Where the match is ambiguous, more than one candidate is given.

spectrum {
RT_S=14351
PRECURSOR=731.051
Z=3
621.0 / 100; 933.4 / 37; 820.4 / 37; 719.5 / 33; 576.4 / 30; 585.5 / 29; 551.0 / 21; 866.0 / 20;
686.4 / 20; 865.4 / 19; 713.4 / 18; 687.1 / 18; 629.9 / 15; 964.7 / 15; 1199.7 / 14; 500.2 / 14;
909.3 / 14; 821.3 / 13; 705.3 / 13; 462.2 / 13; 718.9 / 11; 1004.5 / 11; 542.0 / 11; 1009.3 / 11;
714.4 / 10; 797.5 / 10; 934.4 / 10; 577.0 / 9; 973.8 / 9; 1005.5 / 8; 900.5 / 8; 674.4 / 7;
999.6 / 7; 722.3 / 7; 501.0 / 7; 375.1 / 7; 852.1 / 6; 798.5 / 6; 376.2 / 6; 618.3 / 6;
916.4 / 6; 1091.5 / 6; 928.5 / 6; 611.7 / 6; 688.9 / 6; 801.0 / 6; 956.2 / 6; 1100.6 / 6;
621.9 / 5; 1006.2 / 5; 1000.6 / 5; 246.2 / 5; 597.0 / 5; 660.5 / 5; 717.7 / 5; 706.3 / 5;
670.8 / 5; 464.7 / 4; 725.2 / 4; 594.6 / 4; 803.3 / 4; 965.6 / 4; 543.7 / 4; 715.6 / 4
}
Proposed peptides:
1. [TMT6plex]-ILLLDMATSALDNESEAR: confident
Theoretical neutral mass: 2190.1405 Da
Intensity explained: 60%
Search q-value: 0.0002
Stretches of unproven order: I1-D5
What each peak is: y2 (246.2); y3 (375.1); y4 (462.2); b8++ (551.0); b9-H2O++ (585.5); y11++ (597.0); b10-H2O++ (621.0); b10++ (629.9); b11++ (686.4); y13-H2O++ (688.9); y6 (705.3); y6 13C (706.3); b5 (797.5); b5 13C (798.5); b13++ (801.0); y7 (820.4); y7 13C (821.3); b14++ (865.4); b15++ (909.3); b6 (928.5); y8 (933.4); y8 13C (934.4); b16-H2O++ (964.7); b16++ (973.8); b7 (999.6); b7 13C (1000.6); y9 (1004.5); y9 13C (1005.5); b17++ (1009.3); y10 (1091.5); b8 (1100.6)

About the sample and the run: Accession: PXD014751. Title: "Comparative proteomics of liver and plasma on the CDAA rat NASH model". This sample is of Rattus norvegicus origin. Conditions of this sample: strain: Han Wistar (RjHan:WI); time: 12 weeks on diet; diet: CDAA and CSAA animals mixed in one TMT plex. The protease here was trypsin. The mass spectrometer used was Orbitrap Fusion Lumos, with CID as the fragmentation method. Fragment masses are of low resolution, good to about 0.5 m/z.